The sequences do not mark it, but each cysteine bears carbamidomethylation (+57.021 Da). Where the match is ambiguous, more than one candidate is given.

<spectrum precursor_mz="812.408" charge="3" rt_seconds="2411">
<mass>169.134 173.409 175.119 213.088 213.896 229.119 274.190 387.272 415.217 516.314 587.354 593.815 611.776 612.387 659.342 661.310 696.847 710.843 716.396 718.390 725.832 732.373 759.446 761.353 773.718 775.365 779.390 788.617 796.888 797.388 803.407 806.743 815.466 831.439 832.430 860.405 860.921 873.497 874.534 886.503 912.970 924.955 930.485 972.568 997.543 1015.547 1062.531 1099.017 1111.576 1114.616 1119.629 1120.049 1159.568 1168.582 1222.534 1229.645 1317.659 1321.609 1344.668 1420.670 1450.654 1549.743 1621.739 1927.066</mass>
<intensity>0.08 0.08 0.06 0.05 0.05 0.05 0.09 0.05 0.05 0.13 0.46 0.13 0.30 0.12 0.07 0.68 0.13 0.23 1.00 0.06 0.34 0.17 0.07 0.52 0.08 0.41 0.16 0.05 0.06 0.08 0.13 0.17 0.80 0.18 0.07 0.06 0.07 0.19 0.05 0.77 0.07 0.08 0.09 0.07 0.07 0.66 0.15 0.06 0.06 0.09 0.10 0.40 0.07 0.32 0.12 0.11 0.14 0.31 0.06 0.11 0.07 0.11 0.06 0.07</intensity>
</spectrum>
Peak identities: a2 at 169.134, y1 at 175.119, int(PD) at 213.088, int(VE) at 229.119, y2 at 274.190, y3 at 387.272, y4 at 516.314, y5 at 587.354, b11^2 at 661.310, b12^2 at 710.843, y6 at 716.396, b6 at 732.373, b13^2 at 775.365, y20^3 at 779.390, precursor-NH3^3 at 806.743, y7 at 815.466, b7 at 831.439, y8 at 886.503, y16^2 at 930.485, y9-H2O at 997.543, y9 at 1015.547, y18^2 at 1062.531, y10 at 1114.616, y19^2 at 1120.049, y20-H2O^2 at 1159.568, y20^2 at 1168.582, y11 at 1229.645, b11 at 1321.609, y12 at 1344.668, b12 at 1420.670
Peptide call: VPDTYRVPYDDVEAVEAEIVR (confident)
Theoretical neutral mass: 2434.2016 Da
Intensity explained: 68%
Bond coverage: 18 of 20
Residues the ladder does not order: T4-Y5, P8-Y9

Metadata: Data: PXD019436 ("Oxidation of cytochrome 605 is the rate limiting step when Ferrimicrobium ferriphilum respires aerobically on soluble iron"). This sample is of Ferrimicrobium acidiphilum DSM 19497 origin. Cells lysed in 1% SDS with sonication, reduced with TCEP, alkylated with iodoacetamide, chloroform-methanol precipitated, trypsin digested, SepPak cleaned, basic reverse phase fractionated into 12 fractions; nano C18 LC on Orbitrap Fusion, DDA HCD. Recorded for this sample: strain: DSM 19497; material: cells. The sample was digested using trypsin. MS instrument: Orbitrap Fusion | fragmentation: HCD.